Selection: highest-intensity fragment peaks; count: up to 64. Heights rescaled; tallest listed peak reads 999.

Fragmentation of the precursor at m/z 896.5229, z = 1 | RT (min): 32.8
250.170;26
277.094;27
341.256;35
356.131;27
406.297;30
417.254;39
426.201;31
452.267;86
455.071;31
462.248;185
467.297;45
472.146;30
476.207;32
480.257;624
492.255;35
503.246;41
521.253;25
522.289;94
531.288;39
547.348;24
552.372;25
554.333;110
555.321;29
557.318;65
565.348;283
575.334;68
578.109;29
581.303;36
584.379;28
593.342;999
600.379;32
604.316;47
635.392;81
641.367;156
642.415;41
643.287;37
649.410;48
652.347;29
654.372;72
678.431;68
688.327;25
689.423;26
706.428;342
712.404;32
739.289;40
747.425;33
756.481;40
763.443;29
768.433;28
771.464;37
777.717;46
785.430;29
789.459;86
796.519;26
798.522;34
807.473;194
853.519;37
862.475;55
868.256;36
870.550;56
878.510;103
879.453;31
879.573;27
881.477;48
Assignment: ALASHILTA [99%]
Modifications: none
Elemental formula: C40H69N11O12
Monoisotopic mass: 895.5127 Da
Bond coverage: 7 of 8
Residues whose order the peaks leave open: A1-L2
Peak labels:
mz,ion
554.33,y5
641.37,y6
712.40,y7
480.26,b5
593.34,b6
706.43,b7
807.47,b8
462.25,b5-H2O
575.33,b6-H2O
789.46,b8-H2O
452.27,a5
565.35,a6
678.43,a7
878.51,precursor-H2O

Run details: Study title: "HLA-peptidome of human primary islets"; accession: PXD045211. This sample is of Homo sapiens origin. Conditions of this sample: material: pancreatic islets; clinical group: non-diabetic donor; treatment: none (untreated); extract: HLA class I-bound peptides (W6/32 immunoprecipitation). There was no protease digestion in this experiment. The instrument was timsTOF SCP.